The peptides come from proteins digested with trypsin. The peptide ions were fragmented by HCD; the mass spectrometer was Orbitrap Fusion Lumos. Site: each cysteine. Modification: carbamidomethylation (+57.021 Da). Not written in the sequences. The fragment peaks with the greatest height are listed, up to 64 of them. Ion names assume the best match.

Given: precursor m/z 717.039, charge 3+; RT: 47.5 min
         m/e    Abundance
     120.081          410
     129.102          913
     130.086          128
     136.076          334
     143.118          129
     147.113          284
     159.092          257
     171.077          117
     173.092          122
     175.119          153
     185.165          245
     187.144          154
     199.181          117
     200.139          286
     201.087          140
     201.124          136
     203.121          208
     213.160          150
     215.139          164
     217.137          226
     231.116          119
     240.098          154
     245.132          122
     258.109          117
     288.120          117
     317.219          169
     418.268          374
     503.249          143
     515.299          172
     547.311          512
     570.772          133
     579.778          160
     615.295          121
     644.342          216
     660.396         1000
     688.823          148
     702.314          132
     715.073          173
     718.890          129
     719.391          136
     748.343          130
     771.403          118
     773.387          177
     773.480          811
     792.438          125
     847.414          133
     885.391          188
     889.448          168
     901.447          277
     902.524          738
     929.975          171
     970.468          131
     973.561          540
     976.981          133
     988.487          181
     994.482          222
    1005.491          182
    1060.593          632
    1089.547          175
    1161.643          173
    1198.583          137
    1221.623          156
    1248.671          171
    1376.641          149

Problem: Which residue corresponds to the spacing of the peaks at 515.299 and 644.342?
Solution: The separation is 129.043, consistent with glutamate (E) at residue mass 129.043.

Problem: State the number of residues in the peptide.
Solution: Residues: 20.

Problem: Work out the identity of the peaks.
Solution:
- F immonium, 120.08
- y1-H2O, 129.10
- y1-NH3, 130.09
- y1, 147.11
- int(AE-CO), 173.09
- b2, 200.14
- int(AE), 201.09
- y4-NH3(2+), 201.12
- int(EQ-H2O), 240.10
- int(EQ), 258.11
- int(SAE), 288.12
- y3, 317.22
- y4, 418.27
- b5, 515.30
- y5, 547.31
- b11-H2O(2+), 579.78
- b12-H2O(2+), 615.30
- b6, 644.34
- y6, 660.40
- b13(2+), 688.82
- int(PAFEEQ), 702.31
- b7, 773.39
- y7, 773.48
- b8, 901.45
- y8, 902.52
- b9-H2O, 970.47
- y9, 973.56
- y10, 1060.59
- y11, 1161.64
- y12, 1248.67
- b13, 1376.64

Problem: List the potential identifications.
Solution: KAPAFEEQSTSAEILETGIK (prob. 99%)

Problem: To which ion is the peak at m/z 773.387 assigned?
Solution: The ion b7 accounts for m/z 773.387: the first 7 residues (KAPAFEE), charge 1+.